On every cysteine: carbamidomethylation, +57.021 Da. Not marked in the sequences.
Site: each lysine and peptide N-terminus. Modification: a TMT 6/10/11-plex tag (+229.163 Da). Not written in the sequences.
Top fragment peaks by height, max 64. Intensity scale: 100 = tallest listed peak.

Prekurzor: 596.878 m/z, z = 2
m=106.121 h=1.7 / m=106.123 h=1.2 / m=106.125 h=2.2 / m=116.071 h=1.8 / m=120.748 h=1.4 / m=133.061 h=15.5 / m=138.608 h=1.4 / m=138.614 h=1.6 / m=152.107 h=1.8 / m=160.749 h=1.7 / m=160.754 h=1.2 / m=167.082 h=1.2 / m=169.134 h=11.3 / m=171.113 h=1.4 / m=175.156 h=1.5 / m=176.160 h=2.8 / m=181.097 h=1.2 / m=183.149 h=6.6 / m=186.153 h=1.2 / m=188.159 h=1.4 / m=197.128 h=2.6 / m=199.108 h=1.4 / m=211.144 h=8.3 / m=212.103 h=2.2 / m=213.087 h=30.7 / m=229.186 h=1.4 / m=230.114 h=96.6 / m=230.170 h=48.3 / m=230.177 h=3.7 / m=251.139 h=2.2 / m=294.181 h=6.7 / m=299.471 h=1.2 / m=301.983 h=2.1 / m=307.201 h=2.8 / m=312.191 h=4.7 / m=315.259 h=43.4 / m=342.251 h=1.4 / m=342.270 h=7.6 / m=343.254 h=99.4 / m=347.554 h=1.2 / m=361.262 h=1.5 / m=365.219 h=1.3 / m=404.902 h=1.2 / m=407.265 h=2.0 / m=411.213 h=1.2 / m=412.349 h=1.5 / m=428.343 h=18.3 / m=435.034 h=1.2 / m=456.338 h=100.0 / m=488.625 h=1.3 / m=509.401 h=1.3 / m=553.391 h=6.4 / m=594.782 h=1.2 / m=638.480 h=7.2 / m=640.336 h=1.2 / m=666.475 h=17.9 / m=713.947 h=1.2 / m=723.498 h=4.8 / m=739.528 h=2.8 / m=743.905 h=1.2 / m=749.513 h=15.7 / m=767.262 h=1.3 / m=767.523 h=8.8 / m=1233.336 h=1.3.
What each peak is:
y(1) +N	133.06
y(2) +P	230.11
b(1) +L	343.25
b(2) +I	456.34
b(3) +P	553.39
b(4) +L	666.48
b(5) +T	767.52
y(2)-18	212.10
y(2)-17	213.09
b(5)-18	749.51
a(1)	315.26
a(2)	428.34
a(4)	638.48
a(5)	739.53
internal PV-28	169.13
internal TP-28	171.11
internal TP-18	181.10
internal IP-28	183.15
internal PV	197.13
internal TP	199.11
internal IP	211.14
internal PVP	294.18
internal PLT	312.19
intact tag	230.17
Suggested sequence: LIPLTPVPN 99%
Modifications: only the fixed ones | Molecular formula: C54[13C]4H98N11[15N]O14 | Theoretical neutral mass: 1191.7430 Da | Matched intensity: 89% | Backbone bonds with an ion: 7 of 8 | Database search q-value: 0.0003 | Source protein: Nuclear cap-binding protein subunit 1 (Cbp80, Q7K4N3) | Protein positions: 479-487 | Precursor neutral mass: 1191.741 Da | Order not shown by the fragments: P6-V7

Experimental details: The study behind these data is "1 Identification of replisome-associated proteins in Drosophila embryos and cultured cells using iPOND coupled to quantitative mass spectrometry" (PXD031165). The sample derives from Drosophila melanogaster. Sample details: material: whole embryos; time: 3-5 h after egg laying (post-MZT); extract: iPOND streptavidin pull-down of EdU-labelled nascent chromatin; multiplexed conditions: EdU pulse and thymidine chase replicates. The peptides result from digestion with trypsin. Fragment ions were generated by HCD.